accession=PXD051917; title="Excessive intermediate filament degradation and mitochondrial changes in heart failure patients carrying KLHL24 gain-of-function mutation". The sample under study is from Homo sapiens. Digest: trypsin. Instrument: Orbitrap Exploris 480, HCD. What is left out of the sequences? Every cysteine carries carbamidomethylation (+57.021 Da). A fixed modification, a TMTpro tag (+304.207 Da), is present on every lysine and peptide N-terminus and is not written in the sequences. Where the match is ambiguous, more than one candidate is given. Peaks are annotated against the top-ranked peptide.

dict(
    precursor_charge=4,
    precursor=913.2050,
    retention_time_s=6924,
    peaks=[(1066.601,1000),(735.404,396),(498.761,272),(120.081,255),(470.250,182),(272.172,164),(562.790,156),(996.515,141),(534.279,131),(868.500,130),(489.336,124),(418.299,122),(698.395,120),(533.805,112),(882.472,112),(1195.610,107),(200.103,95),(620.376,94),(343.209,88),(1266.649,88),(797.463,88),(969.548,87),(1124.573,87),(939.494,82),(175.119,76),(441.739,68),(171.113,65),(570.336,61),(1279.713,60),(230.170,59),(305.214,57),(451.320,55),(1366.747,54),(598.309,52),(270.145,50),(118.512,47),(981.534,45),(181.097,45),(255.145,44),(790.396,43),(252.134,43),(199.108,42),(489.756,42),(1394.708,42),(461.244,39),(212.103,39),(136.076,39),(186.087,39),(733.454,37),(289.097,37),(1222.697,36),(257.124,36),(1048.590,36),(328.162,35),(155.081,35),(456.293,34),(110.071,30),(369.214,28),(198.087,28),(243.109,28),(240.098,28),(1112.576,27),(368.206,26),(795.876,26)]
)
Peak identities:
y1 +R 175.119
y2 +P 272.172
y3 +A 343.209
y4 +L 456.293
y5 +N 570.336
y6 +Q 698.395
y7 +V 797.463
y8 +A 868.500
y9 +T 969.548
y10 +P 1066.601
y10 2+ 533.805
y12 +GV 1222.697
y13 +G 1279.713
y14 +S 1366.747
b1 +L 418.299
b2 +A 489.336
b3 +M 620.376
b4 +D 735.404
b5 +F 882.472
b6 +G 939.494
b7 +G 996.515
b9 +AG 1124.573
b10 +A 1195.610
b11 +A 1266.649
b12 +Q 1394.708
y2-NH3 255.145
y10-H2O 1048.590
internal-GL 171.113
internal-PT-H2O 181.097
internal-QG 186.087
internal-PT 199.108
internal-AQ 200.103
internal-QN 243.109
internal-PTA-H2O 252.134
internal-QQ 257.124
internal-PTA 270.145
internal-CQ 289.097
internal-AQQ 328.162
internal-VPTA 369.214
Imm-F 120.081
cleaved tag 305.214
Best hit: LAMDFGGAGAAQQGLTDSCQSGGVPTAVQNLAPR
Match probability: 0.99
Also possible: none found
Mods: only the fixed ones
Formula: C147[13C]7H250N44[15N]2O52S2
Monoisotopic mass: 3648.7949 Da
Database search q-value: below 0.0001
Measured neutral mass: 3648.791 Da
Order not shown by the fragments: A8-G9, Q13-Q20, G23-V24